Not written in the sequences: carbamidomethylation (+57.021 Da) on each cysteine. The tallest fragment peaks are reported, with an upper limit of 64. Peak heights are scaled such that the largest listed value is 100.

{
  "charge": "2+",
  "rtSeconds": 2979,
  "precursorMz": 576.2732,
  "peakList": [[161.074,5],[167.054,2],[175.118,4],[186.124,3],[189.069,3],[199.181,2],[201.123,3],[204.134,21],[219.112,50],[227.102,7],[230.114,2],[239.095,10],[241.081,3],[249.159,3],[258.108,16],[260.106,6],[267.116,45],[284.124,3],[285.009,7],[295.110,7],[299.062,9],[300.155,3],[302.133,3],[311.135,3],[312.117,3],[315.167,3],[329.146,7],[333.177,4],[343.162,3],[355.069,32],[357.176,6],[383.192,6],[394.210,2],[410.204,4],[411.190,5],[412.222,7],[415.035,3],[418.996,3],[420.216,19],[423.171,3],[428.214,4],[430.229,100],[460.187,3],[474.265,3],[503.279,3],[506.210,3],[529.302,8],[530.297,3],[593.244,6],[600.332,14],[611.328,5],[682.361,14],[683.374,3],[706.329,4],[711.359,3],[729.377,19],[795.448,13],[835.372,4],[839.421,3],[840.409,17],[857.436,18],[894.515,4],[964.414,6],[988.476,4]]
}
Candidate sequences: {"YMQEAVPEGK": 0.99}
Modified residues: none
Intensity explained: 60%
Protein match: Malonyl CoA-acyl carrier protein transacylase (fabD, O67041)
Residues: 136-145
Species: Aquifex aeolicus
Measured neutral mass: 1150.532 Da
Order not shown by the fragments: G9-K10
Peak assignments:
* 186.124 = y2-H2O+
* 204.134 = y2+
* 227.102 = internal PE
* 230.114 = internal QE-CO
* 258.108 = internal QE
* 260.106 = internal MQ
* 267.116 = a2+
* 284.124 = internal PEG
* 295.110 = b2+
* 300.155 = internal EAV
* 311.135 = internal QEA-H2O
* 315.167 = y3-H2O+
* 329.146 = internal QEA
* 333.177 = y3+
* 383.192 = internal VPEG
* 412.222 = y4-H2O+
* 420.216 = y8-H2O++
* 423.171 = b3+
* 428.214 = internal QEAV
* 430.229 = y4+
* 460.187 = internal MQEA
* 529.302 = y5+
* 600.332 = y6+
* 729.377 = y7+
* 839.421 = y8-H2O+
* 840.409 = y8-NH3+
* 857.436 = y8+
* 988.476 = y9+

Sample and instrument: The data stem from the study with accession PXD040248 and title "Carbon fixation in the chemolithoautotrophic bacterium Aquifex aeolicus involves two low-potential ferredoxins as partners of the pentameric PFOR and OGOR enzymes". Biological source: Aquifex aeolicus. Sample details: strain: VF5; material: cells; medium: SME mineral medium with thiosulfate under H2/CO2; time: late exponential phase; extract: total protein extract (5% SDS), S-Trap digestion. Protease: trypsin. Acquired on Q Exactive with HCD.